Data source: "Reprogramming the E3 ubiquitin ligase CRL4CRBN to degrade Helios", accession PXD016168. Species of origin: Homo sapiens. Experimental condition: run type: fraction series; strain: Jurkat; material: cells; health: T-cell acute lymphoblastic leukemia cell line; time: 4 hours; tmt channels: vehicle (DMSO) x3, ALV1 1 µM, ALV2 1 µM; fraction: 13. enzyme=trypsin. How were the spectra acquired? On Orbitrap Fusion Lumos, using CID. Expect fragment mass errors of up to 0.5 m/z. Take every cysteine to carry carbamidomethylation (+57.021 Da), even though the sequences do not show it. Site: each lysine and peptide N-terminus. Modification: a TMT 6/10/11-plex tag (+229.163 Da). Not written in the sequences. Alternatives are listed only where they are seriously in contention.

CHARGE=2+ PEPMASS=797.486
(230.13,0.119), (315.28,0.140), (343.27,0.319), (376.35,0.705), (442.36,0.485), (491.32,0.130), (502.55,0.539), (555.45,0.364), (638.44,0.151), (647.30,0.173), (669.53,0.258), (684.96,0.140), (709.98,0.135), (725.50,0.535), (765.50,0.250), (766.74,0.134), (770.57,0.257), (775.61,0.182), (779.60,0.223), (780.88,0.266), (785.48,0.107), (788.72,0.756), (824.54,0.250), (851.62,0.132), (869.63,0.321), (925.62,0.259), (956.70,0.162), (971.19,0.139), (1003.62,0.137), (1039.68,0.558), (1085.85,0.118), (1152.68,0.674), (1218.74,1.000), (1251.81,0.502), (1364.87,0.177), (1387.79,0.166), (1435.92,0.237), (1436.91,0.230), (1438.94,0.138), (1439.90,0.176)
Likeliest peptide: LVINTVSFDK (99%)
Molecular formula: C68[13C]8H126N14[15N]2O20
Intensity explained: 68%
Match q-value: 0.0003
Protein: ER degradation-enhancing alpha-mannosidase-like protein 1 (EDEM1, Q92611)
Position in protein: 208-217
Labelled peaks:
  315.28 a1
  343.27 b1
  376.35 y1
  442.36 b2
  491.32 y2
  555.45 b3
  638.44 y3
  669.53 b4
  725.50 y4
  770.57 b5
  788.72 parent-H2O 2+
  824.54 y5
  851.62 b6-H2O
  869.63 b6
  925.62 y6
  956.70 b7
  1039.68 y7
  1152.68 y8
  1218.74 b9
  1251.81 y9